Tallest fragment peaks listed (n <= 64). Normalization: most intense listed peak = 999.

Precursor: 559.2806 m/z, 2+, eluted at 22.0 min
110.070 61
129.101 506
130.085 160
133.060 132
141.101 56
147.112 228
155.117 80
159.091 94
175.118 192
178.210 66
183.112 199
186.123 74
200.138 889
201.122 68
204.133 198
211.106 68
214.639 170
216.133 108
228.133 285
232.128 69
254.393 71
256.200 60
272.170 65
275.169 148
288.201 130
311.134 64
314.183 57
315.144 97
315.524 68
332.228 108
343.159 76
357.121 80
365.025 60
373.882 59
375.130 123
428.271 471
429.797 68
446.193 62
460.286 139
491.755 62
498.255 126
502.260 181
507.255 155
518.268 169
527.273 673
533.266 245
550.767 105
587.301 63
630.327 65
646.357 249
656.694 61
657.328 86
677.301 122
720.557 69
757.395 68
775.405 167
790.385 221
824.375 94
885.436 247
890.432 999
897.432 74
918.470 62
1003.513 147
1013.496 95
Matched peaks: 147.112 [y1 +K], 332.228 [y3 +GK], 460.286 [y4 +Q], 646.357 [y5 +W], 775.405 [y6 +E], 890.432 [y7 +D], 1003.513 [y8 +L], 502.260 [y8(2+)], 228.133 [b2 +NL], 343.159 [b3 +D], 129.101 [y1-H2O], 130.085 [y1-NH3], 757.395 [y6-H2O], 211.106 [b2-NH3], 200.138 [a2], 550.767 [precursor-NH3(2+)], 314.183 [QGK internal], 159.091 [immonium W]
Best match: NLDEWQGKK, 95%
Modified residues: none; Elemental formula: C49H76N14O16; Calculated mass: 1116.5564 Da; Mass error: -8.7 ppm; Backbone bonds with an ion: 7 of 8; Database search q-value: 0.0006; Organism: Flavobacterium johnsoniae; Measured neutral mass: 1116.547 Da

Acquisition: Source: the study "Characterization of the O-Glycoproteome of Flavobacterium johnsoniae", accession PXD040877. The sample under study is from Flavobacterium johnsoniae UW101. Recorded for this sample: strain: UW101; material: soluble fraction; extract: SDS-PAGE gel bands, trypsin digest. Enzyme: trypsin. MS used: Orbitrap Fusion Lumos.